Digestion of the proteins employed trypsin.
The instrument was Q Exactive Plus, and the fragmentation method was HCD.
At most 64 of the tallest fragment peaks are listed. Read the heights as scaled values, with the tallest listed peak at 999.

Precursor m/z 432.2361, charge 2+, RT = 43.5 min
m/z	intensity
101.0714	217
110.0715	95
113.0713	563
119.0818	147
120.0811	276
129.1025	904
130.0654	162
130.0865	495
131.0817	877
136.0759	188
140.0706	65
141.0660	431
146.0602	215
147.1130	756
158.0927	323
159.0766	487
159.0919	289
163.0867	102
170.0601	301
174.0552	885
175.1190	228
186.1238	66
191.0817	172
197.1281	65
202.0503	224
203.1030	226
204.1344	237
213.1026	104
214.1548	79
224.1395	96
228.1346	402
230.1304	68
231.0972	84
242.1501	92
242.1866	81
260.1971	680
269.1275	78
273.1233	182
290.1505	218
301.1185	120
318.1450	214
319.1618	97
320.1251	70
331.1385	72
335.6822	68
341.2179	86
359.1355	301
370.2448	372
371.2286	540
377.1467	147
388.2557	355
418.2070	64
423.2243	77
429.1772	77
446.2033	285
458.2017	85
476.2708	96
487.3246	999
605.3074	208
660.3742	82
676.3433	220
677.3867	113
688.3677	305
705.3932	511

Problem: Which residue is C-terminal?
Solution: Lysine (K)

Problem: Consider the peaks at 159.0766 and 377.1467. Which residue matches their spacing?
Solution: Difference 218.0701, in line with tryptophan (W) with dioxidation (residue mass 218.0691).

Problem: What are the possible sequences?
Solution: GTW[Dioxidation]VQLK (confidence 0.90)

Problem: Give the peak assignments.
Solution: 147.11 = y1 +K; 260.20 = y2 +L; 388.26 = y3 +Q; 487.32 = y4 +V; 705.39 = y5 +W[Dioxidation]; 159.08 = b2 +GT; 377.15 = b3 +W[Dioxidation]; 129.10 = y1-H2O; 130.09 = y1-NH3; 242.19 = y2-H2O; 370.24 = y3-H2O; 371.23 = y3-NH3; 688.37 = y5-NH3; 141.07 = b2-H2O; 359.14 = b3-H2O; 458.20 = b4-H2O; 131.08 = a2; 214.15 = internal QL-CO; 228.13 = internal VQ; 242.15 = internal QL; 290.15 = internal W[Dioxidation]V-CO; 318.15 = internal W[Dioxidation]V; 320.13 = internal TW[Dioxidation]; 341.22 = internal VQL; 446.20 = internal W[Dioxidation]VQ; 101.07 = immonium Q; 159.09 = immonium W

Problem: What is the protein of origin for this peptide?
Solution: Large ribosomal subunit protein eL21 (RPL21, P46778), residues 123 to 129.

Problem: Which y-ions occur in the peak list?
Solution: y1, y2, y3, y4 and y5.

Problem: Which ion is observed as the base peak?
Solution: m/z 487.3246 is identified as y4, representing the last 4 residues (VQLK), charge 1+.